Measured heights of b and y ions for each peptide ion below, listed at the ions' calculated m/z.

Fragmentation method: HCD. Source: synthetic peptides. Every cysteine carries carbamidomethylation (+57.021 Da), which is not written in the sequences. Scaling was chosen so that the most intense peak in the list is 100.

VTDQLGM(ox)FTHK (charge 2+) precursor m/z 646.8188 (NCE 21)
m_z = 147.11 | y = 17 | label = y1
m_z = 201.12 | y = 30 | label = b2
m_z = 284.17 | y = 7 | label = y2
m_z = 316.15 | y = 10 | label = b3
m_z = 385.22 | y = 5 | label = y3
m_z = 444.21 | y = 21 | label = b4
m_z = 489.25 | y = 22 | label = y8^2
m_z = 532.29 | y = 7 | label = y4
m_z = 546.76 | y = 79 | label = y9^2
m_z = 557.29 | y = 26 | label = b5
m_z = 597.28 | y = 37 | label = y10^2
m_z = 614.31 | y = 100 | label = b6
m_z = 736.34 | y = 96 | label = y6
m_z = 849.43 | y = 30 | label = y7
m_z = 977.49 | y = 9 | label = y8
m_z = 1009.47 | y = 5 | label = b9
m_z = 1092.51 | y = 26 | label = y9
m_z = 1146.52 | y = 10 | label = b10

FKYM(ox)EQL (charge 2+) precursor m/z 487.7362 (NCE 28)
m_z = 132.10 | y = 100 | label = y1
m_z = 260.16 | y = 19 | label = y2
m_z = 276.17 | y = 75 | label = b2
m_z = 293.64 | y = 3 | label = b4^2
m_z = 358.16 | y = 34 | label = b5^2
m_z = 389.20 | y = 10 | label = y3
m_z = 422.19 | y = 26 | label = b6^2
m_z = 439.23 | y = 20 | label = b3
m_z = 586.27 | y = 36 | label = b4
m_z = 699.30 | y = 9 | label = y5
m_z = 715.31 | y = 57 | label = b5
m_z = 827.40 | y = 26 | label = y6
m_z = 843.37 | y = 59 | label = b6

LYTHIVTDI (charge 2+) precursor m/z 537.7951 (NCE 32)
m_z = 132.10 | y = 100 | label = y1
m_z = 247.13 | y = 77 | label = y2
m_z = 277.15 | y = 13 | label = b2
m_z = 348.18 | y = 14 | label = y3
m_z = 378.20 | y = 4 | label = b3
m_z = 515.26 | y = 96 | label = b4
m_z = 560.33 | y = 4 | label = y5
m_z = 628.35 | y = 94 | label = b5
m_z = 697.39 | y = 9 | label = y6
m_z = 727.41 | y = 56 | label = b6
m_z = 798.44 | y = 11 | label = y7
m_z = 828.46 | y = 13 | label = b7
m_z = 943.49 | y = 58 | label = b8
m_z = 961.50 | y = 9 | label = y8

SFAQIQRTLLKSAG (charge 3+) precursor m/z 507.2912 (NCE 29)
m_z = 234.11 | y = 3 | label = y3
m_z = 235.11 | y = 30 | label = b2
m_z = 306.14 | y = 5 | label = b3
m_z = 362.20 | y = 9 | label = y4
m_z = 423.26 | y = 3 | label = y8^2
m_z = 434.20 | y = 2 | label = b4
m_z = 475.29 | y = 6 | label = y5
m_z = 487.29 | y = 9 | label = y9^2
m_z = 543.84 | y = 20 | label = y10^2
m_z = 607.86 | y = 23 | label = y11^2
m_z = 643.38 | y = 100 | label = y12^2
m_z = 643.88 | y = 57 | label = b11^2
m_z = 689.42 | y = 1 | label = y7
m_z = 716.92 | y = 4 | label = y13^2
m_z = 973.58 | y = 1 | label = y9
m_z = 1086.66 | y = 2 | label = y10

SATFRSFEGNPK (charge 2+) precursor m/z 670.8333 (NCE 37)
m_z = 147.11 | y = 26 | label = y1
m_z = 159.08 | y = 11 | label = b2
m_z = 244.17 | y = 100 | label = y2
m_z = 260.12 | y = 7 | label = b3
m_z = 358.21 | y = 3 | label = y3
m_z = 407.19 | y = 2 | label = b4
m_z = 415.23 | y = 8 | label = y4
m_z = 544.27 | y = 2 | label = y5
m_z = 563.29 | y = 10 | label = b5
m_z = 591.80 | y = 2 | label = y10^2
m_z = 627.32 | y = 1 | label = y11^2
m_z = 650.33 | y = 4 | label = b6
m_z = 691.34 | y = 3 | label = y6
m_z = 778.37 | y = 4 | label = y7
m_z = 797.39 | y = 5 | label = b7
m_z = 926.44 | y = 19 | label = b8
m_z = 934.47 | y = 1 | label = y8
m_z = 983.46 | y = 26 | label = b9
m_z = 1097.50 | y = 78 | label = b10
m_z = 1182.59 | y = 3 | label = y10

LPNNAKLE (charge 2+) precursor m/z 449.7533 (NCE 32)
m_z = 148.06 | y = 21 | label = y1
m_z = 211.14 | y = 7 | label = b2
m_z = 261.14 | y = 14 | label = y2
m_z = 319.68 | y = 10 | label = b6^2
m_z = 389.24 | y = 13 | label = y3
m_z = 393.21 | y = 100 | label = y7^2
m_z = 439.23 | y = 2 | label = b4
m_z = 460.28 | y = 10 | label = y4
m_z = 510.27 | y = 5 | label = b5
m_z = 574.32 | y = 14 | label = y5
m_z = 638.36 | y = 16 | label = b6
m_z = 688.36 | y = 32 | label = y6
m_z = 751.45 | y = 2 | label = b7
m_z = 785.42 | y = 16 | label = y7

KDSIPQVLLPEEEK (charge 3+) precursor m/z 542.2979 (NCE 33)
m_z = 147.11 | y = 6 | label = y1
m_z = 244.13 | y = 9 | label = b2
m_z = 271.15 | y = 2 | label = b5^2
m_z = 276.16 | y = 7 | label = y2
m_z = 316.15 | y = 22 | label = y5^2
m_z = 331.16 | y = 1 | label = b3
m_z = 335.18 | y = 13 | label = b6^2
m_z = 372.69 | y = 3 | label = y6^2
m_z = 384.72 | y = 9 | label = b7^2
m_z = 405.20 | y = 9 | label = y3
m_z = 441.26 | y = 1 | label = b8^2
m_z = 444.25 | y = 27 | label = b4
m_z = 534.24 | y = 6 | label = y4
m_z = 541.30 | y = 6 | label = b5
m_z = 591.32 | y = 1 | label = y10^2
m_z = 631.29 | y = 100 | label = y5
m_z = 669.36 | y = 38 | label = b6
m_z = 744.38 | y = 26 | label = y6
m_z = 768.43 | y = 27 | label = b7
m_z = 857.46 | y = 17 | label = y7
m_z = 881.51 | y = 10 | label = b8
m_z = 956.53 | y = 6 | label = y8

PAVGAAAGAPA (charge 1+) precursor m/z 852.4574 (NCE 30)
m_z = 169.10 | y = 10 | label = b2
m_z = 187.11 | y = 11 | label = y2
m_z = 258.14 | y = 41 | label = y3
m_z = 268.17 | y = 5 | label = b3
m_z = 325.19 | y = 33 | label = b4
m_z = 396.22 | y = 44 | label = b5
m_z = 457.24 | y = 4 | label = y6
m_z = 467.26 | y = 34 | label = b6
m_z = 595.32 | y = 100 | label = b8
m_z = 666.36 | y = 6 | label = b9
m_z = 763.41 | y = 7 | label = b10

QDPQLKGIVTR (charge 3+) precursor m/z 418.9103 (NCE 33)
m_z = 175.12 | y = 45 | label = y1
m_z = 188.12 | y = 2 | label = y3^2
m_z = 244.09 | y = 9 | label = b2
m_z = 244.66 | y = 2 | label = y4^2
m_z = 276.17 | y = 22 | label = y2
m_z = 337.22 | y = 10 | label = y6^2
m_z = 341.15 | y = 9 | label = b3
m_z = 375.24 | y = 49 | label = y3
m_z = 393.76 | y = 4 | label = y7^2
m_z = 457.79 | y = 7 | label = y8^2
m_z = 488.32 | y = 11 | label = y4
m_z = 506.32 | y = 47 | label = y9^2
m_z = 545.34 | y = 100 | label = y5
m_z = 673.44 | y = 35 | label = y6
m_z = 786.52 | y = 29 | label = y7
m_z = 914.58 | y = 5 | label = y8

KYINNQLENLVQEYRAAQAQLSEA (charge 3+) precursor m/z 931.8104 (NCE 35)
m_z = 219.10 | y = 41 | label = y2
m_z = 292.17 | y = 27 | label = b2
m_z = 306.13 | y = 78 | label = y3
m_z = 381.20 | y = 14 | label = b6^2
m_z = 405.25 | y = 54 | label = b3
m_z = 419.21 | y = 38 | label = y4
m_z = 502.26 | y = 51 | label = b8^2
m_z = 547.27 | y = 14 | label = y5
m_z = 559.29 | y = 41 | label = b9^2
m_z = 615.83 | y = 100 | label = b10^2
m_z = 633.34 | y = 19 | label = b5
m_z = 761.39 | y = 46 | label = b6
m_z = 874.48 | y = 49 | label = b7
m_z = 953.49 | y = 30 | label = b15^2
m_z = 1003.52 | y = 43 | label = b8
m_z = 1024.53 | y = 65 | label = b17^2
m_z = 1088.56 | y = 70 | label = b18^2
m_z = 1117.56 | y = 84 | label = b9
m_z = 1124.08 | y = 49 | label = b19^2
m_z = 1188.11 | y = 70 | label = b20^2
m_z = 1207.61 | y = 16 | label = y11
m_z = 1230.65 | y = 43 | label = b10
m_z = 1244.65 | y = 16 | label = b21^2
m_z = 1329.72 | y = 16 | label = b11

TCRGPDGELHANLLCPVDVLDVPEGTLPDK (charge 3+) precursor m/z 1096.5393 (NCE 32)
m_z = 147.11 | y = 10 | label = y1
m_z = 262.14 | y = 6 | label = y2
m_z = 359.19 | y = 51 | label = y3
m_z = 418.19 | y = 7 | label = b3
m_z = 472.28 | y = 10 | label = y4
m_z = 493.72 | y = 2 | label = b9^2
m_z = 562.25 | y = 25 | label = b10^2
m_z = 573.32 | y = 3 | label = y5
m_z = 597.77 | y = 28 | label = b11^2
m_z = 630.35 | y = 13 | label = y6
m_z = 654.79 | y = 100 | label = b12^2
m_z = 687.29 | y = 38 | label = b6
m_z = 711.33 | y = 90 | label = b13^2
m_z = 759.39 | y = 10 | label = y7
m_z = 767.88 | y = 42 | label = b14^2
m_z = 797.42 | y = 5 | label = y15^2
m_z = 847.89 | y = 43 | label = b15^2
m_z = 856.44 | y = 71 | label = y8
m_z = 873.35 | y = 17 | label = b8
m_z = 877.44 | y = 4 | label = y16^2
m_z = 896.42 | y = 2 | label = b16^2
m_z = 945.95 | y = 5 | label = b17^2
m_z = 955.51 | y = 20 | label = y9
m_z = 986.44 | y = 25 | label = b9
m_z = 1003.46 | y = 20 | label = b18^2
m_z = 1053.00 | y = 7 | label = b19^2
m_z = 1070.54 | y = 19 | label = y10
m_z = 1109.54 | y = 2 | label = b20^2
m_z = 1123.49 | y = 13 | label = b10
m_z = 1167.05 | y = 12 | label = b21^2
m_z = 1183.62 | y = 17 | label = y11
m_z = 1194.53 | y = 6 | label = b11
m_z = 1216.59 | y = 8 | label = b22^2
m_z = 1282.69 | y = 10 | label = y12
m_z = 1308.57 | y = 4 | label = b12
m_z = 1397.72 | y = 10 | label = y13
m_z = 1421.66 | y = 3 | label = b13
m_z = 1496.78 | y = 3 | label = y14
m_z = 1534.74 | y = 9 | label = b14
m_z = 1593.84 | y = 23 | label = y15
m_z = 1694.77 | y = 6 | label = b15
m_z = 1753.87 | y = 9 | label = y16

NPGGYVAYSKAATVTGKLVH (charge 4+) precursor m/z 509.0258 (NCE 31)
m_z = 156.08 | y = 100 | label = y1
m_z = 212.10 | y = 16 | label = b2
m_z = 248.67 | y = 1 | label = y4^2
m_z = 255.15 | y = 11 | label = y2
m_z = 269.12 | y = 2 | label = b3
m_z = 277.18 | y = 5 | label = y5^2
m_z = 326.15 | y = 3 | label = b4
m_z = 327.70 | y = 24 | label = y6^2
m_z = 368.23 | y = 9 | label = y3
m_z = 375.56 | y = 3 | label = y11^3
m_z = 377.23 | y = 5 | label = y7^2
m_z = 404.58 | y = 6 | label = y12^3
m_z = 427.76 | y = 5 | label = y8^2
m_z = 458.93 | y = 14 | label = y13^3
m_z = 463.28 | y = 6 | label = y9^2
m_z = 482.61 | y = 23 | label = y14^3
m_z = 489.21 | y = 2 | label = b5
m_z = 496.32 | y = 2 | label = y4
m_z = 498.80 | y = 15 | label = y10^2
m_z = 515.63 | y = 52 | label = y15^3
m_z = 553.35 | y = 24 | label = y5
m_z = 562.84 | y = 12 | label = y11^2
m_z = 569.99 | y = 4 | label = y16^3
m_z = 588.99 | y = 5 | label = y17^3
m_z = 606.36 | y = 21 | label = y12^2
m_z = 608.00 | y = 10 | label = y18^3
m_z = 640.35 | y = 5 | label = y19^3
m_z = 654.39 | y = 30 | label = y6
m_z = 687.89 | y = 23 | label = y13^2
m_z = 723.41 | y = 29 | label = y14^2
m_z = 753.46 | y = 6 | label = y7
m_z = 772.94 | y = 8 | label = y15^2
m_z = 854.51 | y = 5 | label = y8
m_z = 925.55 | y = 4 | label = y9
m_z = 996.58 | y = 4 | label = y10